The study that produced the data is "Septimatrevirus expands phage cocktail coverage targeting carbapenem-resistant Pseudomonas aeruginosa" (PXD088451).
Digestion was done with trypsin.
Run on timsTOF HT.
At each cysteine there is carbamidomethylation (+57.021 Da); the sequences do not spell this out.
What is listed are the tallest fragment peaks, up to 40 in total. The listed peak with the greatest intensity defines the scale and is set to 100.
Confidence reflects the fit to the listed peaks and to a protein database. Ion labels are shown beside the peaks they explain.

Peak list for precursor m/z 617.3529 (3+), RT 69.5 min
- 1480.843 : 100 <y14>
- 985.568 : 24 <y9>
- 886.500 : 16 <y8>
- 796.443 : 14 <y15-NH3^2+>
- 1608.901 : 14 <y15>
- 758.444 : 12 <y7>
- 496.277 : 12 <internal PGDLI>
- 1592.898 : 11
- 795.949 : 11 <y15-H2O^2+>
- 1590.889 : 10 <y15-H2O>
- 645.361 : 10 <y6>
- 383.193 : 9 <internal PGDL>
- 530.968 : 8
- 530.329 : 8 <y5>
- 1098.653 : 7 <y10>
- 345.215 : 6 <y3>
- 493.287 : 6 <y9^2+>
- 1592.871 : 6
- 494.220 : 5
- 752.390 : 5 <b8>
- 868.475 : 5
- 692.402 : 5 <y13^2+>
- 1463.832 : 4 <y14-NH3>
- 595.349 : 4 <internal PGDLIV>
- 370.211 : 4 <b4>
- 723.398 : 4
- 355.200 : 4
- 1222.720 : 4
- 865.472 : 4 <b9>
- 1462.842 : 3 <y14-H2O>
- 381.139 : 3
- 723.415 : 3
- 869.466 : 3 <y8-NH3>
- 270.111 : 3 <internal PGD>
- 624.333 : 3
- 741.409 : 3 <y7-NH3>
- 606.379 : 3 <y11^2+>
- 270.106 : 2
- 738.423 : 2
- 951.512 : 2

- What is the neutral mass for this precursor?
  It comes to 1849.037 Da, via (m/z − 1.00728) × 3.

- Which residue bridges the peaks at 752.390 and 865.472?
  Subtraction gives 113.082, which matches the residue mass of leucine or isoleucine (L/I) (113.084).

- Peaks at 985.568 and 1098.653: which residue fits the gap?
  Delta = 113.085; match: leucine or isoleucine (L/I) (residue mass 113.084).

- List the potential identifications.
  AGIQPGDLIVQIDGKPTK, probability 99%

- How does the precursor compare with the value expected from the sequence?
  The expected m/z is 617.3509, making the error +3.2 ppm.

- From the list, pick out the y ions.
  y3, y5, y6, y7, y8, y9, y10, y11, y13, y14 and y15.

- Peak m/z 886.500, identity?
  It is y8 at m/z 886.500: the last 8 residues (QIDGKPTK), charge 1+.